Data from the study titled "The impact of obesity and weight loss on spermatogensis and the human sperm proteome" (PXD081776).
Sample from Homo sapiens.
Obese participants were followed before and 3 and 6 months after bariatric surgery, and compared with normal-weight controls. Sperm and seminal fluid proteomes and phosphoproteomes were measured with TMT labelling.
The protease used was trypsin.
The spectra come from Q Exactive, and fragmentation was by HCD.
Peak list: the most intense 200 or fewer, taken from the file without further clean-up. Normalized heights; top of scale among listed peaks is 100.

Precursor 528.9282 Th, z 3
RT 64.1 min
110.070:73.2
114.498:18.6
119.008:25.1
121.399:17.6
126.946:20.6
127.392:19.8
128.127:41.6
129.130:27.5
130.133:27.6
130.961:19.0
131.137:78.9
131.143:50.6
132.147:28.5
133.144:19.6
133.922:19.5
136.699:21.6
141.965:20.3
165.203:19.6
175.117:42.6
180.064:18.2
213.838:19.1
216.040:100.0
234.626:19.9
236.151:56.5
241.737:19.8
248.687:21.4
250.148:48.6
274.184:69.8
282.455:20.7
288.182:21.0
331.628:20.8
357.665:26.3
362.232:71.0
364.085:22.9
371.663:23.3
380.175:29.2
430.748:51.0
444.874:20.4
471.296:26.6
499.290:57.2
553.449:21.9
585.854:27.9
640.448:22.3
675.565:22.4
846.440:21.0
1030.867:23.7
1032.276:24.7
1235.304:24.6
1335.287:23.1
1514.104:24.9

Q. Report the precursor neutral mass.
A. From (m/z − 1.00728) × 3 we get 1583.763 Da.

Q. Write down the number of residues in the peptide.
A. 10 residues in total.

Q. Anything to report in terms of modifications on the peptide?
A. Yes, this peptide has a TMTpro tag on the N-terminus and phosphorylation on Y3.

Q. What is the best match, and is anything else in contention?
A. (tmtpro)-GHY(ph)QNVVEVR (very strong)

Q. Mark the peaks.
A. 175.117 -> y1+ | 274.184 -> y2+ | 362.232 -> b1+ | 499.290 -> b2+ | 250.148 -> b2++ | 371.663 -> b3++ | 471.296 -> a2+ | 110.070 -> H immonium | 216.040 -> Y(ph) immonium | 128.127 -> reporter ion | 129.130 -> reporter ion | 130.133 -> reporter ion | 131.137 -> reporter ion | 131.143 -> reporter ion | 132.147 -> reporter ion | 133.144 -> reporter ion

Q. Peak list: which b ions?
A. b1, b2 and b3.